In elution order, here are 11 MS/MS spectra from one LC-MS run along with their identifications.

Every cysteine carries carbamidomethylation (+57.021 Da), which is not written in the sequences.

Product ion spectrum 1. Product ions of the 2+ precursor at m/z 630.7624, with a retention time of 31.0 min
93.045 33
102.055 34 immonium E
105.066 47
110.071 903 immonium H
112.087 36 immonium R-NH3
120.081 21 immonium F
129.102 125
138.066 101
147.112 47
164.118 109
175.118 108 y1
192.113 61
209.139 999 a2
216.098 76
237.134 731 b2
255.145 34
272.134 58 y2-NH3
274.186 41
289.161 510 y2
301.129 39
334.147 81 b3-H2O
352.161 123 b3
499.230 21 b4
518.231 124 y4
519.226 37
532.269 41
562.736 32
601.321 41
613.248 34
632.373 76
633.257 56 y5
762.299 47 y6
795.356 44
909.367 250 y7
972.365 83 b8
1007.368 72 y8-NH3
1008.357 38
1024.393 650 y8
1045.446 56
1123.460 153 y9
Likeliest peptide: HVN[Deamidated]FEDNDNR - secure
Bonds covered: 8 of 9
Measured neutral mass: 1259.510 Da
Order not shown by the fragments: N7-D8

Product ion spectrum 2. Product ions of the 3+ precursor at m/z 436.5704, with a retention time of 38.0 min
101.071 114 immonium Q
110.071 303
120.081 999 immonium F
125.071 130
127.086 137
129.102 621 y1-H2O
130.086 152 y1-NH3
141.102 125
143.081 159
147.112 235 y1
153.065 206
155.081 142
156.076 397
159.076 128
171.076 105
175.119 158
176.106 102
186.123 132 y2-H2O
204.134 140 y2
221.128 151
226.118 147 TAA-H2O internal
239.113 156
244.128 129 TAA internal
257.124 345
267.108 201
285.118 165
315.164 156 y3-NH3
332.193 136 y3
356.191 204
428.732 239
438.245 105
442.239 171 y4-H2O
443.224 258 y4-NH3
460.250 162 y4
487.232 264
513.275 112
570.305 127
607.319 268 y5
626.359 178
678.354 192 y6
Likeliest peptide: IDKTTAAFQQGK - secure
Bonds covered: 6 of 11
Measured neutral mass: 1306.689 Da
Order not shown by the fragments: I1-A6

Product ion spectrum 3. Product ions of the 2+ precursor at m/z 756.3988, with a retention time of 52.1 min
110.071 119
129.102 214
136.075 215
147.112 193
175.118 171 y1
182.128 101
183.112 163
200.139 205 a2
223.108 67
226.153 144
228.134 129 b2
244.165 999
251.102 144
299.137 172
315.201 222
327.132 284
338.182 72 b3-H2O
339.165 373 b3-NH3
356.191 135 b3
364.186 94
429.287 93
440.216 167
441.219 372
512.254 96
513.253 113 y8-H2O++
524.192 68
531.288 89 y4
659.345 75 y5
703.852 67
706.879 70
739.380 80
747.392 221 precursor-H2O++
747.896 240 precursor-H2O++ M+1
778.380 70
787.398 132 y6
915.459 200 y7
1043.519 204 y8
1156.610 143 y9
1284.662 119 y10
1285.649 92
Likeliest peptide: QVQLQQQQEQVR - secure
Bonds covered: 8 of 11
Measured neutral mass: 1510.783 Da
Order not shown by the fragments: Q1-V2, E9-V11

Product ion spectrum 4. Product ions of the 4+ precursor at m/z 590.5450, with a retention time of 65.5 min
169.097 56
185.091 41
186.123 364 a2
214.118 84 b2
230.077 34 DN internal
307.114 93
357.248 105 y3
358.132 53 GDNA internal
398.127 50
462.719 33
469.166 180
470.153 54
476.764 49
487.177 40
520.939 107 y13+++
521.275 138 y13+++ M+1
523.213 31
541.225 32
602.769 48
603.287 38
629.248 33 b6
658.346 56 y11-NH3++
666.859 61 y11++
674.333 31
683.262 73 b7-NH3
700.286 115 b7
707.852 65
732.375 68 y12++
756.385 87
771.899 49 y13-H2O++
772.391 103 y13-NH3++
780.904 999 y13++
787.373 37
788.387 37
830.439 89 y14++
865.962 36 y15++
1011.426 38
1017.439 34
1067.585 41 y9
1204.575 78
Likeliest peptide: NVEGDNAVPMQHNNRPTQPLK - probable
Bonds covered: 8 of 20
Measured neutral mass: 2358.151 Da
Order not shown by the fragments: N1-V2, E3-N6, Q11-H12, N13-Q18, P19-K21

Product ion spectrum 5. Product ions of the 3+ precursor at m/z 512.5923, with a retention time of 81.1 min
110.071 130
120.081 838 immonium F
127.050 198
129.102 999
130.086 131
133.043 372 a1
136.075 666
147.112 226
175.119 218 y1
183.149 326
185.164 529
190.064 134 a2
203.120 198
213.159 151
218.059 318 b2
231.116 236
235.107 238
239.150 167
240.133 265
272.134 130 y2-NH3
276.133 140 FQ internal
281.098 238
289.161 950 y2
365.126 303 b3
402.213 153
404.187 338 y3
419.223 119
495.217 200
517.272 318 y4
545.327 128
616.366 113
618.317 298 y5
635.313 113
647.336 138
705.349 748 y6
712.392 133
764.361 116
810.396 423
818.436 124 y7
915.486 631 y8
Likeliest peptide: CGFQKPISTLDNR - secure
Bonds covered: 10 of 12
Measured neutral mass: 1534.755 Da
Order not shown by the fragments: C1-G2, Q4-K5

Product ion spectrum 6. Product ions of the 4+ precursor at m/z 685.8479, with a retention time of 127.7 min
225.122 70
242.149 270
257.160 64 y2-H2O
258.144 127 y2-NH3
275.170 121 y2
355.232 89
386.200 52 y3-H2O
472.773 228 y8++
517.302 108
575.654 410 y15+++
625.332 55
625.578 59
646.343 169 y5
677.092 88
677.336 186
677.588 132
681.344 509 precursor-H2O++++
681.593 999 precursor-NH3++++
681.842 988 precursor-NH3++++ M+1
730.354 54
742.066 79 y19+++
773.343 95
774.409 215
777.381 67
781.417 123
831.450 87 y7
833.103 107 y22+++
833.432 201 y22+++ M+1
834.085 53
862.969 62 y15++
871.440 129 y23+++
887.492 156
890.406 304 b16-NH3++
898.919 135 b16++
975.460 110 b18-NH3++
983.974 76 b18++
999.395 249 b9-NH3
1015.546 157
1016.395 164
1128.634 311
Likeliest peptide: QDSGEVREDLRLPEGDLGKEIEQK - probable
Bonds covered: 9 of 23
Measured neutral mass: 2739.362 Da
Order not shown by the fragments: S3-E5, V6-D9, L10-D16, E20-E22, Q23-K24

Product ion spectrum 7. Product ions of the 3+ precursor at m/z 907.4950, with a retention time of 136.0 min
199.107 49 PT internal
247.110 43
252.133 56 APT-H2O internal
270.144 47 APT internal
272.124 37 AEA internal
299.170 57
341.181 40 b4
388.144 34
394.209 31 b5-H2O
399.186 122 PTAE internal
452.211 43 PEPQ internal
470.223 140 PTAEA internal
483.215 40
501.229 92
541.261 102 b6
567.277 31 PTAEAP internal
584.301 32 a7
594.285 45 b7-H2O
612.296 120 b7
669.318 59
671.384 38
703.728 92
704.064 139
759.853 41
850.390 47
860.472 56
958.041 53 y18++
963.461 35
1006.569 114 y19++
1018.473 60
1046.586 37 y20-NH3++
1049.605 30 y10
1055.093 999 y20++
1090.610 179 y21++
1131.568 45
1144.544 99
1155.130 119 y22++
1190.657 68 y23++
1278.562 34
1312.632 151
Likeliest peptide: AAPTAEAPPPSVVTRPEPQALPSPAIR - probable
Bonds covered: 7 of 26
Measured neutral mass: 2719.463 Da
Order not shown by the fragments: A1-T4, P10-E17, P18-R27

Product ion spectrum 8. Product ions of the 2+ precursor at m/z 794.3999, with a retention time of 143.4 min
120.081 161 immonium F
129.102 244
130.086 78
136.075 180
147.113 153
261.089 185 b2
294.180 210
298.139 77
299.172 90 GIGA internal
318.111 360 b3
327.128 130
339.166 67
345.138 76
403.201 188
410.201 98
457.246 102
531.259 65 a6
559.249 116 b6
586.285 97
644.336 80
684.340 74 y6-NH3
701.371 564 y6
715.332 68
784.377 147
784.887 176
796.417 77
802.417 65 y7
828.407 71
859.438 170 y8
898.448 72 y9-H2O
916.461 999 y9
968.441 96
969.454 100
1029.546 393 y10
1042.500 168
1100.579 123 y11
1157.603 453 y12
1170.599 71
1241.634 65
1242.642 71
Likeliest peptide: MEGIGAIGGTPPAFNR - secure
Bonds covered: 9 of 15
Measured neutral mass: 1586.785 Da
Order not shown by the fragments: M1-E2, P11-R16

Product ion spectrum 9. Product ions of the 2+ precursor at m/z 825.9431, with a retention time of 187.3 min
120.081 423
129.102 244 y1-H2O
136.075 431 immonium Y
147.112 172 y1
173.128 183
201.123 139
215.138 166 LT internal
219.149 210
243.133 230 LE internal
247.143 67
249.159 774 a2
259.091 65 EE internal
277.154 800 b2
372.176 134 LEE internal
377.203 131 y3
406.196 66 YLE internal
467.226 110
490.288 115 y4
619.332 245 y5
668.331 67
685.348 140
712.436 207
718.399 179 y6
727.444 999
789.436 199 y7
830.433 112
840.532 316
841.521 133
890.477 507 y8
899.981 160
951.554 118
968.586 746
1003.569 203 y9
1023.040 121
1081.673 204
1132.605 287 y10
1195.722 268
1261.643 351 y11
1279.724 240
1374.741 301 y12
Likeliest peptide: IYLEELTAVELTEK - secure
Bonds covered: 11 of 13
Measured neutral mass: 1649.872 Da
Order not shown by the fragments: I1-Y2, T12-E13

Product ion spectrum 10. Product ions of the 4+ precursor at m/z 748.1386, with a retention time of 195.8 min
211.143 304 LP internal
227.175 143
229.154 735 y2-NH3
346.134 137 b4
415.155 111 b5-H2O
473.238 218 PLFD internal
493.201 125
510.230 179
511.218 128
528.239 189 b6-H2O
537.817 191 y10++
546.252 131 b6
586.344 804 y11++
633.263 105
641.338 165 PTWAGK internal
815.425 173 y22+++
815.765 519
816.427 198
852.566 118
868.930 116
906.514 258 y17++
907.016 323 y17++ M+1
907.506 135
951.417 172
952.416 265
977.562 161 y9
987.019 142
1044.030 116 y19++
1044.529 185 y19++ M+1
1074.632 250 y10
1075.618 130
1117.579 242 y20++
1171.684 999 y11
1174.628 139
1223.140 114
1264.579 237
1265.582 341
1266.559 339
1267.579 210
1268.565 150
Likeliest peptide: NSGSSLPLFDCPTWAGKPPPGLHLDVVK - probable
Bonds covered: 8 of 27
Measured neutral mass: 2988.525 Da
Order not shown by the fragments: N1-S4, S5-L6, P7-L8, D10-C11, P12-K17, P20-K28

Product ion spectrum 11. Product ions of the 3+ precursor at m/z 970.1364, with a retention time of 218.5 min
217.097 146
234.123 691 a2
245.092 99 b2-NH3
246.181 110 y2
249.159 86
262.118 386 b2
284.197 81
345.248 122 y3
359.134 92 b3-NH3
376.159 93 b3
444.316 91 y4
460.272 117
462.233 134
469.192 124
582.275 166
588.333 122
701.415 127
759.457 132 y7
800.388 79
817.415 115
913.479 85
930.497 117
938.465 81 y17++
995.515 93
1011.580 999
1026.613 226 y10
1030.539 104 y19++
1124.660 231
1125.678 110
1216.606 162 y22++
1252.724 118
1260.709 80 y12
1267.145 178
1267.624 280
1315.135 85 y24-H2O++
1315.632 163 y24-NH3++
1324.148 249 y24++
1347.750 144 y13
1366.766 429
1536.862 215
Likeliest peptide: NFNTDEQALEDHFSSFGPISEVVVVK - probable
Bonds covered: 12 of 25
Measured neutral mass: 2907.387 Da
Order not shown by the fragments: N1-F2, D5-Q7, A8-L9, E10-F13, S15-F16, G17-I19, S20-V22, V25-K26

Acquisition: This sample is of Homo sapiens origin. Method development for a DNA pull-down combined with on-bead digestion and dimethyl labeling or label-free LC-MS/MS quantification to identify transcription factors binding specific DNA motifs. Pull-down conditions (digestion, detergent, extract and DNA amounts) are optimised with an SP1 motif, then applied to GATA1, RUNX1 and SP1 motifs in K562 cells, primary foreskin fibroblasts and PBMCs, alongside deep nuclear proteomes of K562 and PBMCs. The fragments were produced by HCD.